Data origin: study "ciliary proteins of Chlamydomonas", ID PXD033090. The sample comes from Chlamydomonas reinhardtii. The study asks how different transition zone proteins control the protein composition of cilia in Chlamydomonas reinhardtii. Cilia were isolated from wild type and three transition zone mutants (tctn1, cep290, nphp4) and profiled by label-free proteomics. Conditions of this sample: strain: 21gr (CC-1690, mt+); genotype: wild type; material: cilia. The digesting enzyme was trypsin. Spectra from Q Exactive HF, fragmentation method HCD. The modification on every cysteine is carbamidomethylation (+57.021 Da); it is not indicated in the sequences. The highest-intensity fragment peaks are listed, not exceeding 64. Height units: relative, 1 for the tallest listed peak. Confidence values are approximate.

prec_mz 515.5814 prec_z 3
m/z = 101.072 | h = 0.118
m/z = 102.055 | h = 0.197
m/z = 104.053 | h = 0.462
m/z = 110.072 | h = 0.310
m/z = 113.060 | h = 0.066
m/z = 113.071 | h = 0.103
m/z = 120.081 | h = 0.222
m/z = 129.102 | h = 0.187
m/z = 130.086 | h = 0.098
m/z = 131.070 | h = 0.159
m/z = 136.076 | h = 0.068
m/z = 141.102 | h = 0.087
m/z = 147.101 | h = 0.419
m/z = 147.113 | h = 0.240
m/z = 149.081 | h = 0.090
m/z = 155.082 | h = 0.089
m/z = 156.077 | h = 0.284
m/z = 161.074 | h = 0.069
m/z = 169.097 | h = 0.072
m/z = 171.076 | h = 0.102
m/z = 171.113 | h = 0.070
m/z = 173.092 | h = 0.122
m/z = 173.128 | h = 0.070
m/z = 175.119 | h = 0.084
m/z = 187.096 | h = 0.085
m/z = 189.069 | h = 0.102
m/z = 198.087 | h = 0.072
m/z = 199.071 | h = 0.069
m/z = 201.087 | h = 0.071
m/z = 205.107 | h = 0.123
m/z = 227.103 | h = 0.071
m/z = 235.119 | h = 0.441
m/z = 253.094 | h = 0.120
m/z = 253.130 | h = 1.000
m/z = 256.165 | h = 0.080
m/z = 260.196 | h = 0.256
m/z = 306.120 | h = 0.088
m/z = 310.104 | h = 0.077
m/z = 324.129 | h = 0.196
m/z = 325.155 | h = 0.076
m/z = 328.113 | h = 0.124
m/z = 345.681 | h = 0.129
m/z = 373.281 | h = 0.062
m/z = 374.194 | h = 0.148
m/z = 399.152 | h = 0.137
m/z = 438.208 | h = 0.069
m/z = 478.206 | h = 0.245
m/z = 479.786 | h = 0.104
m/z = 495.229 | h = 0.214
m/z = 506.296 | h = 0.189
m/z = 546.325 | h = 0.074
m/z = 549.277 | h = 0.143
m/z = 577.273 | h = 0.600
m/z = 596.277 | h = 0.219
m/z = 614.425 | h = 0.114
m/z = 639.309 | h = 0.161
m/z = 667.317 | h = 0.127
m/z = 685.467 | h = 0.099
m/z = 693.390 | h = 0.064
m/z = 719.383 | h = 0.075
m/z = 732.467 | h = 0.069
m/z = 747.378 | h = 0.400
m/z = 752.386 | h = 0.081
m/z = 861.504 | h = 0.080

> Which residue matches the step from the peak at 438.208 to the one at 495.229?
gap=57.021; residue=glycine (G); residue mass=57.021

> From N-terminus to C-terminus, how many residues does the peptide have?
A total of 16 residues.

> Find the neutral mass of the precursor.
Result 1543.722 Da; calc: (m/z − 1.00728) × 3.

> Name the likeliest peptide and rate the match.
HDAPGVLGMATGGQPH
P(correct): 99%

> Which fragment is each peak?
253.13 [y2], 577.27 [b6], 104.05 [immonium M], 235.12 [y2-H2O], 747.38 [b8], 110.07 [immonium H], 156.08 [y1], 478.21 [b5], 596.28 [y6], 495.23 [y5], 324.13 [b3], 374.19 [b8++], 549.28 [a6], 345.68 [b7++], 667.32 [y7], 173.09 [internal-AT], 253.09 [b2], 101.07 [immonium Q], 189.07 [internal-GM], 155.08 [internal-PG], 306.12 [b3-H2O], 141.10 [internal-AP-CO], 325.16 [y7-H2O++], 719.38 [a8], 169.10 [internal-AP], 171.11 [internal-LG], 161.07 [internal-GM-CO], 438.21 [y4]